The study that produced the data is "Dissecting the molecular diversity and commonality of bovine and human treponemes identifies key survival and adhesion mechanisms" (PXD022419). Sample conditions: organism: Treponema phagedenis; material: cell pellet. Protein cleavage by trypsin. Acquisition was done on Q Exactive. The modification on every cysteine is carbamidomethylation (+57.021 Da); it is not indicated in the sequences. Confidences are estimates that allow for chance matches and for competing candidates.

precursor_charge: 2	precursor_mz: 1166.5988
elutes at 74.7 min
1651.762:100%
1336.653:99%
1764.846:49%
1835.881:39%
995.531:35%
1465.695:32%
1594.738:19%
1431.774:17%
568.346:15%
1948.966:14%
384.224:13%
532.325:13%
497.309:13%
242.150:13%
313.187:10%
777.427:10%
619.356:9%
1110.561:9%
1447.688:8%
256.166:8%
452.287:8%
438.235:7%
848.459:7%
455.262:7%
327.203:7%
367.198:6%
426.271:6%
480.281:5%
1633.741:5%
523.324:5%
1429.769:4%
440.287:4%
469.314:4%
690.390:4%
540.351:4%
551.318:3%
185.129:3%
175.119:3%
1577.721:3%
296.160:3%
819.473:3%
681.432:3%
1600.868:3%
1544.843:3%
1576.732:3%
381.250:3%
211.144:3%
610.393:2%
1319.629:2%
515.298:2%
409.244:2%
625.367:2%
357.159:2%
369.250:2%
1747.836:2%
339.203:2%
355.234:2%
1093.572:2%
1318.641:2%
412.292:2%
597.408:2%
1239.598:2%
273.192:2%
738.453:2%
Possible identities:
#1 AAIQLALGEEPEDFASASPFLR | 99%
PTMs: none
Mass error: +3.6 ppm
Neutral mass: 2331.183 Da
Order not shown by the fragments: A1-I3, P19-L21
Annotation: 175.119 = y1, 532.325 = y4, 619.356 = y5, 690.390 = y6, 777.427 = y7, 848.459 = y8, 995.531 = y9, 1110.561 = y10, 1239.598 = y11, 1336.653 = y12, 1465.695 = y13, 1594.738 = y14, 1651.762 = y15, 1764.846 = y16, 1835.881 = y17, 1948.966 = y18, 256.166 = b3, 384.224 = b4, 497.309 = b5, 568.346 = b6, 681.432 = b7, 738.453 = b8, 515.298 = y4-NH3, 1318.641 = y12-H2O, 1447.688 = y13-H2O, 1576.732 = y14-H2O, 1577.721 = y14-NH3, 1633.741 = y15-H2O, 367.198 = b4-NH3, 480.281 = b5-NH3, 551.318 = b6-NH3, 469.314 = a5, 540.351 = a6, 185.129 = AI internal, 242.150 = IQ internal, 313.187 = AIQ internal, 355.234 = IQL internal, 426.271 = AIQL internal